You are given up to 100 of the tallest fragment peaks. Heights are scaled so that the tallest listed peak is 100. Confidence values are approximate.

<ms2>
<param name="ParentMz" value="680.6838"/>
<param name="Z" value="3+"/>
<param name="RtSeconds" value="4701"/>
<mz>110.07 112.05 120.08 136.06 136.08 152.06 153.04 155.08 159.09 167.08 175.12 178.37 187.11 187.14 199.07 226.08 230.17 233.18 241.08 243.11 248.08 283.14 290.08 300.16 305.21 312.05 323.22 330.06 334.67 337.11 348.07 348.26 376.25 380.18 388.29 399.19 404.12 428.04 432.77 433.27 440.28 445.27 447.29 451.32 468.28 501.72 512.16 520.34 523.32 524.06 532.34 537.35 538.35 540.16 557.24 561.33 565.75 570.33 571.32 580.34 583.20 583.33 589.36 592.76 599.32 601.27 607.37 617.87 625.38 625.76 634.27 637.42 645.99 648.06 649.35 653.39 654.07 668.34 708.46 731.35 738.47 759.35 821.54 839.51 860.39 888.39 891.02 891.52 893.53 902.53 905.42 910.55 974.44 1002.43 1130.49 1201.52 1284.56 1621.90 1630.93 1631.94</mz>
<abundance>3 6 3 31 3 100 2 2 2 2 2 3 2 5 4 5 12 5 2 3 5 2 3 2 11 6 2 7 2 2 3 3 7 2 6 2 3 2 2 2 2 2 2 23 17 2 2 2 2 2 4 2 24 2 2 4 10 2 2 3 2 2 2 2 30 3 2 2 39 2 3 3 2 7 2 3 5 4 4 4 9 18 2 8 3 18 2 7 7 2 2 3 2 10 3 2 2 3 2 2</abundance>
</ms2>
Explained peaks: immonium Y = 136.08 | whole tag = 305.21 | int C(cam)EN = 404.12 | a1 = 440.28 | y1 = 451.32 | b1 = 468.28 | y2-H2O = 520.34 | y2 = 538.35 | a2 = 571.32 | b2 = 599.32 | y3-H2O = 607.37 | y3 = 625.38 | a3 = 731.35 | y4 = 738.47 | b3 = 759.35 | y5 = 839.51 | a4 = 860.39 | b4 = 888.39 | y6-NH3 = 893.53 | y6 = 910.55 | a5 = 974.44 | b5 = 1002.43 | b6 = 1130.49 | b7 = 1201.52 | b8-H2O = 1284.56
Possible peptides:
1. (tmtpro)-YMC(cam)ENQATISSK(tmtpro): 99%
Modifications: a TMTpro tag on the N-terminus, carbamidomethylation on C3 and a TMTpro tag on K12; Calculated monoisotopic mass: 2039.0313 Da; Precursor error: -0.8 ppm; Explained intensity: 41%; From protein: Albumin (Alb, P07724); Protein positions: 287-298; Taxon: Mus musculus; Neutral mass: 2039.030 Da; Order not fixed by the main ion series: none

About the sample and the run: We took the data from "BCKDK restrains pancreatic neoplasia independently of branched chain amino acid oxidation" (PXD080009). The analysed material came from Mus musculus. Conditions of this sample: material: pancreas tissue; extract: phosphopeptide enrichment (Fe-NTA). Digestion enzyme: trypsin. Tandem mass spectra were obtained on Orbitrap Fusion Lumos by means of HCD fragmentation.